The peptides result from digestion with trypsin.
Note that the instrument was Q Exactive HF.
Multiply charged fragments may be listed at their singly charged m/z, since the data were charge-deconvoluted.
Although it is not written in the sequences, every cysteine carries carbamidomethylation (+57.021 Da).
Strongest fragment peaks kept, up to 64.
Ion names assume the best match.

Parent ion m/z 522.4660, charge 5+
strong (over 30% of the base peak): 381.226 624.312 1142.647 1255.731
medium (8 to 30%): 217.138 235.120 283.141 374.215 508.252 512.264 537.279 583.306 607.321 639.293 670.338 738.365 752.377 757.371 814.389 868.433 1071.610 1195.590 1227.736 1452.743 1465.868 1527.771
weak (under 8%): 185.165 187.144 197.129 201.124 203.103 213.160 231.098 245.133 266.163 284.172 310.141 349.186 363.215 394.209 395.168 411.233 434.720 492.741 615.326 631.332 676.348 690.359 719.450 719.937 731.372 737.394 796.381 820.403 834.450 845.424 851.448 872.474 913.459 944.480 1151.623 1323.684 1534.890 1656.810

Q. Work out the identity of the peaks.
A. 284.172 -> y2 | 381.226 -> y3 | 512.264 -> y4 | 583.306 -> y5 | 670.338 -> y6 | 757.371 -> y7 | 814.389 -> y8 | 913.459 -> y9 | 1195.590 -> y12 | 1323.684 -> y13 | 1527.771 -> y15 | 1656.810 -> y16 | 245.133 -> b2 | 639.293 -> b6 | 752.377 -> b7 | 851.448 -> b8 | 266.163 -> y2-H2O | 363.215 -> y3-H2O | 796.381 -> y8-H2O | 1452.743 -> y14-H2O | 820.403 -> y16-NH3++ | 217.138 -> a2 | 283.141 -> int. PGQ | 395.168 -> int. AGHE | 411.233 -> int. KPGQ

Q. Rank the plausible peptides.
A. LMAGHELVTEGFKPGQVGSSAMPHK [0.99]

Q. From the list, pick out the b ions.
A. b2, b6, b7 and b8.

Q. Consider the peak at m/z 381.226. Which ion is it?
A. The peak at m/z 381.226 comes from y3, that is, the last 3 residues (PHK), charge 1+.